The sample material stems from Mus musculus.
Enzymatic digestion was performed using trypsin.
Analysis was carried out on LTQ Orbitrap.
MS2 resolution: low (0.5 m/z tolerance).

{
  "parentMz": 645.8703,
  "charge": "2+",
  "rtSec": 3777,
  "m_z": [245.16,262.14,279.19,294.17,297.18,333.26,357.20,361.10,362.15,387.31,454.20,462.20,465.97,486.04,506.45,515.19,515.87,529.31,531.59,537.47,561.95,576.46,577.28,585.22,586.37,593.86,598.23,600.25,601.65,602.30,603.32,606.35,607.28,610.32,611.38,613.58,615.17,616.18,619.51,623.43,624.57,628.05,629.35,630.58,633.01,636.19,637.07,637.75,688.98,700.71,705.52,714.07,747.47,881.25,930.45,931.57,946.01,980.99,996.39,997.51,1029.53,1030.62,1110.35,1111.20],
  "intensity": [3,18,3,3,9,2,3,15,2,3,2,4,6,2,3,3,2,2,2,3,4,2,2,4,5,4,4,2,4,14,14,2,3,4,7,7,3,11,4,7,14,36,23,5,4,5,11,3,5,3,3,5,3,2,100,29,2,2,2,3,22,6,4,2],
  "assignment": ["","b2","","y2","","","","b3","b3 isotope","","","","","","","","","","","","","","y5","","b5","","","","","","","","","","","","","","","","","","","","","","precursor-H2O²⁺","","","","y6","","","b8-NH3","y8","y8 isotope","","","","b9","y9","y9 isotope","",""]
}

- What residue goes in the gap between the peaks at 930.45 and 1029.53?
  The distance between the peaks is 99.08, which fits the residue mass of valine (V), 99.07.

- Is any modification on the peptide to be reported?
  Yes, the peptide is modified: oxidation on M2 and a heavy SILAC label on R11.

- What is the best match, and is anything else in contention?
  NM[Oxidation]VPQQALVIR[Label:13C(6)]
Confidence in the match: 99%

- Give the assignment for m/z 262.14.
  m/z 262.14 represents b2, namely the first 2 residues (NM), charge 1+.

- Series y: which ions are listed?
  y2, y5, y6, y8 and y9.

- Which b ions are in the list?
  b2, b3, b5 and b9.

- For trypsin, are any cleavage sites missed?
  Zero missed sites.